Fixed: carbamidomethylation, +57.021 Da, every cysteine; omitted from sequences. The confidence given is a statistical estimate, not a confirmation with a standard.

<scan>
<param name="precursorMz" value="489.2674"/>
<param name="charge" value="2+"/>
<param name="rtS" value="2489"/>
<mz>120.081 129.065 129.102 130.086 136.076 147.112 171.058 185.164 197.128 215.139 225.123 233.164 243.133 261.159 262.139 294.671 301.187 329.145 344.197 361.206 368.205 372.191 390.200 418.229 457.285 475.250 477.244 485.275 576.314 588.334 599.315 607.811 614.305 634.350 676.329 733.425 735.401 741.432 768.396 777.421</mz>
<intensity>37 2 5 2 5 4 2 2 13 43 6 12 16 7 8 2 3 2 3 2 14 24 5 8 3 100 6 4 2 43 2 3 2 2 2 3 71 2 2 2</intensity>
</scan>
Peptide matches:
1. Q[+0.9840]IFLGGVDK [confident, 99%]
Formula: C45H72N10O14
Calculated monoisotopic mass: 976.5229 Da
Error: -2.8 ppm
Bond coverage: 7 of 8
Annotation: 475.250 -> y5, 735.401 -> y7, 215.139 -> a2, 588.334 -> y6, 120.081 -> immonium F, 372.191 -> b3-H2O, 243.133 -> b2, 368.205 -> y7++, 233.164 -> IF-CO internal, 418.229 -> y4, 262.139 -> y2, 261.159 -> IF internal, 225.123 -> b2-H2O, 390.200 -> b3, 129.102 -> y1-H2O, 147.112 -> y1, 485.275 -> b4-H2O, 361.206 -> y3, 329.145 -> GGVD internal, 130.086 -> y1-NH3, 599.315 -> b6-H2O, 294.671 -> y6++

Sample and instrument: Taxon: Homo sapiens. Protease: trypsin. Peptide fragmentation: HCD.